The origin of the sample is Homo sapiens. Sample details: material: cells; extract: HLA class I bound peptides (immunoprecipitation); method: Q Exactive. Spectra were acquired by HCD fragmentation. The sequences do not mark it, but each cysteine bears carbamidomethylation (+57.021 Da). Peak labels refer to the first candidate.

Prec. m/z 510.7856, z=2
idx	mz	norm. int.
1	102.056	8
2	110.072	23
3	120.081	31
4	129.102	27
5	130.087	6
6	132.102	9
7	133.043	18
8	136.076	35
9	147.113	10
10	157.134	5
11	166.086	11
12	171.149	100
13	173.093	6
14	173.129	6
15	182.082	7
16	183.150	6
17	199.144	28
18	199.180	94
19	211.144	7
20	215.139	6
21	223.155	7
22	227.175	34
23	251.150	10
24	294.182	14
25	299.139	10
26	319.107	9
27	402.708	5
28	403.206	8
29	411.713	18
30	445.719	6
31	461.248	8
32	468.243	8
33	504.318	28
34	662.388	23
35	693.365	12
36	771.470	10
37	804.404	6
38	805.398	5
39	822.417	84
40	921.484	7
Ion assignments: 147.113 = y1, 294.182 = y2, 504.318 = y4, 662.388 = y6, 822.417 = y7, 411.713 = y7(2+), 921.484 = y8, 461.248 = y8(2+), 199.144 = b2, 129.102 = y1-H2O, 130.087 = y1-NH3, 804.404 = y7-H2O, 805.398 = y7-NH3, 402.708 = y7-H2O(2+), 171.149 = a2, 183.150 = internal PL-CO, 211.144 = internal PL, 319.107 = internal CGT, 120.081 = F immonium, 133.043 = C(cam) immonium
Match: VVCGTPLFK (confidence 99%)
Calculated monoisotopic mass: 1019.5474 Da
Intensity explained: 58%
Bond coverage: 6 of 8
Neutral mass: 1019.557 Da